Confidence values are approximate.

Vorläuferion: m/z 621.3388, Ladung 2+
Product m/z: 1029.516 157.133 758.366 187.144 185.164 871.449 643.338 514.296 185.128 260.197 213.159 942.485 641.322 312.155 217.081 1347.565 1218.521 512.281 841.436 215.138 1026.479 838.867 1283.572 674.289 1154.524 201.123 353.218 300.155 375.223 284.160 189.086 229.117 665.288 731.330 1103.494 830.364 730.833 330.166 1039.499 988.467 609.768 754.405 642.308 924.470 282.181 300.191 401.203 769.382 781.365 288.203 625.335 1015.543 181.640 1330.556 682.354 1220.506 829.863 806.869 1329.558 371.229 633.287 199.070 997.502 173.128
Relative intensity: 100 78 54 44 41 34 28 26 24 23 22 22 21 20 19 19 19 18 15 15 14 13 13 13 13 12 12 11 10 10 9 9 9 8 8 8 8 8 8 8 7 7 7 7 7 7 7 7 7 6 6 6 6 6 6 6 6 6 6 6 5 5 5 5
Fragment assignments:
1029.516  y(9)
758.366  y(6)
185.164  a(2)
871.449  y(7)
643.338  y(5)
514.296  y(4)
213.159  b(2)
942.485  y(8)
353.218  b(4)-H2O
924.470  y(8)-H2O
282.181  b(3)-H2O
300.191  b(3)
288.203  y(2)
625.335  y(5)-H2O
371.229  b(4)
Plausible peptides:
* VLSAIDEPELR	very strong
Share of listed intensity explained: 38%
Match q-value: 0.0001
Taxon: Saccharomyces cerevisiae
Measured neutral mass: 1240.663 Da
Residues the ladder does not order: V1-L2, P8-E9, L10-R11
Another precursor seems to contribute: ALDTIEDDM[Oxidation]SIEHDLK [z=3] - b(2) 185.128, y(2) 260.197, b(3) 300.155, y(3) 375.223, b(4) 401.203, y(4) 512.281, y(5) 641.322, y(6) 754.405, y(7) 841.436, y(8) 988.467, y(9) 1103.494, y(10) 1218.521, y(11) 1347.565

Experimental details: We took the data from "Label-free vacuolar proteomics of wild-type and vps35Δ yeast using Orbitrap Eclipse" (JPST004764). This sample is of Saccharomyces cerevisiae origin. Vacuole isolation from stationary-phase cells; digestion with the Preomics iST kit; label-free DDA on an Orbitrap Eclipse with FAIMS (-45/-65 V); Proteome Discoverer search against UniProt yeast, 1% FDR. Experimental condition: strain: BY4741; material: isolated vacuoles; genotype: vps35 deletion; time: stationary phase. Enzyme: trypsin. Precursors were fragmented using HCD; instrument: Orbitrap Eclipse.